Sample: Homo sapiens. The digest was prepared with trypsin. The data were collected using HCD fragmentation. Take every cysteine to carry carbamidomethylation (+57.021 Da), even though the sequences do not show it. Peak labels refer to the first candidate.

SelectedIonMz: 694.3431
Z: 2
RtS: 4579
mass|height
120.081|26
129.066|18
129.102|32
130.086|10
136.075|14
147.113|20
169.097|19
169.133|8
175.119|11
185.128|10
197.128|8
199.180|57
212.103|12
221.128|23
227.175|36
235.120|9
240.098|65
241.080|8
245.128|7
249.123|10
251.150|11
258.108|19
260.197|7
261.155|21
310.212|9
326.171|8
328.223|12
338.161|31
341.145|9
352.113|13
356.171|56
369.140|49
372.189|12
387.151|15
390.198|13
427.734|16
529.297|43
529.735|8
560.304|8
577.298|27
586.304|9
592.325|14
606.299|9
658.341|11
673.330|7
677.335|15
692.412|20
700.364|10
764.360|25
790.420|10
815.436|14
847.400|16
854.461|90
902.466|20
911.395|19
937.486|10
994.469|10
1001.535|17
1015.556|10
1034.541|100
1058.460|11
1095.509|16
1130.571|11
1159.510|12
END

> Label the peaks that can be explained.
147.113 [y(1) +K] | 529.297 [y(5)] | 658.341 [y(6) +E] | 854.461 [y(8) +PV] | 427.734 [y(8)^2] | 1001.535 [y(9) +F] | 1130.571 [y(10) +E] | 258.108 [b(2) +EQ] | 387.151 [b(3) +E] | 129.102 [y(1)-18] | 130.086 [y(1)-17] | 240.098 [b(2)-18] | 241.080 [b(2)-17] | 369.140 [b(3)-18] | 326.171 [internal PVE] | 120.081 [Imm-F]

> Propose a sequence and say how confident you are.
  EQEFPVEPVGEK	99%
Probable second peptide in the scan: LLTFM(+15.99)GM(+15.99)AVENK, 2+, precursor 693.35. Ions: 227.175 [b(2)] | 261.155 [y(2)] | 328.223 [b(3)] | 390.198 [y(3)] | 560.304 [y(5)] | 764.360 [y(7)] | 911.395 [y(8)] | 1058.460 [y(9)] | 1159.510 [y(10)]